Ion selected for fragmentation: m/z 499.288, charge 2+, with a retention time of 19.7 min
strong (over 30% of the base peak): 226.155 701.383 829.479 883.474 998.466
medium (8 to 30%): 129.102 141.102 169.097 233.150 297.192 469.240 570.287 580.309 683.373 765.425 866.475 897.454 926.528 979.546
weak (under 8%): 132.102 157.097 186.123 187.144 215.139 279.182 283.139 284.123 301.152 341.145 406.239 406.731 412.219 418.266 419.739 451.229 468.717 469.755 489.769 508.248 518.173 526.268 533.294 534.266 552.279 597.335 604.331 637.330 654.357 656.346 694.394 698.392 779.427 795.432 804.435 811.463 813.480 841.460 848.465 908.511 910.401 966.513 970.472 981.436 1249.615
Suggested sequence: APKPADGKTI
Estimated probability: 99%
Other possibilities: none in contention
Chemical formula: C44H76N12O14
Calculated monoisotopic mass: 996.5604 Da
From protein: Zinc finger CCHC domain-containing protein 2 (ZCCHC2, Q9C0B9)
Position in protein: 739-748
Measured neutral mass: 996.561 Da
Ions assigned: y1 (132.102); y2 (233.150); y4 (418.266); y5 (533.294); y6 (604.331); y7 (701.383); y8 (829.479); y9 (926.528); b2 (169.097); b3 (297.192); b6 (580.309); b7 (637.330); b8 (765.425); b9 (866.475); y2-H2O (215.139); y7-H2O (683.373); y8-H2O (811.463); y8-H2O^2 (406.239); y8-NH3^2 (406.731); b3-H2O (279.182); b9-H2O (848.465); a2 (141.102); internal-GK (186.123); internal-PK (226.155); internal-PAD (284.123); internal-DGK (301.152); internal-PADG (341.145); internal-KPAD (412.219); internal-PADGK (469.240); internal-PADGKT (570.287)

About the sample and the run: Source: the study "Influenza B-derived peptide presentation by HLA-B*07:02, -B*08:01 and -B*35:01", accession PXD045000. The sample under study is from Homo sapiens. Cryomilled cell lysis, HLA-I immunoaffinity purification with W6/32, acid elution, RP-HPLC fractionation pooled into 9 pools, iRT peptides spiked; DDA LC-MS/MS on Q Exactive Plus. Sample details: strain: C1R.B*07:02; material: B-lymphoblastoid cells; genotype: transfected with HLA-B*07:02; treatment: uninfected; extract: HLA class I peptides immunopurified with W6/32 antibody; fraction: pool 6. These peptides were analyzed without prior protease digestion.